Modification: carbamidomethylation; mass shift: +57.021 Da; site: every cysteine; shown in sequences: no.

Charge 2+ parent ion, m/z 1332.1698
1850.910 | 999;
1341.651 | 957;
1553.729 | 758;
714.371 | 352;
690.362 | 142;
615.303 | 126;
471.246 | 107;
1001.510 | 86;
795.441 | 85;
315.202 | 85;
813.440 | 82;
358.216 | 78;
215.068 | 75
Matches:
  VSGVLEEVPTVPDPENPVDLWESR [90%]
PTMs: none
Chemical formula: C118H183N29O41
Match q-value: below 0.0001
Order not fixed by the main ion series: V1-E7, P9-V11, P12-D13, P14-N16, P17-D19, L20-R24
Assignments:
471.25 VLEE internal
690.36 y5
714.37 b7
813.44 b8
1001.51 y8
1341.65 y11
1553.73 y13
1850.91 y16

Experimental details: Species of origin: Microbacterium sp. Sample details: strain: HG3. Proteins were proteolysed with trypsin. MS/MS acquired on Q Exactive HF.